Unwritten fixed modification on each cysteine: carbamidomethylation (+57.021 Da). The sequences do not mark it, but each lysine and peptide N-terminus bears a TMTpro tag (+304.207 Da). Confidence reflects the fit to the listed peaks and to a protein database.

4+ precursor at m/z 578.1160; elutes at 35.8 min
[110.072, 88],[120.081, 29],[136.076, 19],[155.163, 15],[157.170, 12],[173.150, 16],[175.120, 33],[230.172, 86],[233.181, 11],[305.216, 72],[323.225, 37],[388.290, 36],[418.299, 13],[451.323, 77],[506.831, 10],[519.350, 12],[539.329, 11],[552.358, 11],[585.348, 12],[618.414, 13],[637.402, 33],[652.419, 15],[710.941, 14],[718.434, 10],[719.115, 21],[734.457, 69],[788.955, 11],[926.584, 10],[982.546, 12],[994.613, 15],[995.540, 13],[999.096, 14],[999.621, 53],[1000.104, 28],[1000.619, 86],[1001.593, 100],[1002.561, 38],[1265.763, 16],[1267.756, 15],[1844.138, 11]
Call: KGAFMKPWK (0.98)
Modified residues: only the fixed ones | Chemical formula: C85[13C]28H181N17[15N]8O22S | Monoisotopic mass: 2308.4236 Da | Precursor mass error: +4.9 ppm | Matched intensity: 25% | Cleavages seen: 4 of 8 | Protein: Myotubularin-related protein 5 (Sbf1, Q6ZPE2) | Position in protein: 1771-1779 | Protein's organism: Mus musculus | Precursor neutral mass: 2308.435 Da | Order not fixed by the main ion series: K1-F4, M5-K6
Interpreted peaks: 451.323: y1, 637.402: y2, 734.457: y3, 506.831: b4^2, 994.613: b4-H2O, 120.081: imm. F, 305.216: tag ion

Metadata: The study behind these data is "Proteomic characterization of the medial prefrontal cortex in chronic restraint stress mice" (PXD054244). Species: Mus musculus. Sample details: material: medial prefrontal cortex. The enzyme used for digestion was trypsin. Instrument: Orbitrap Fusion Lumos.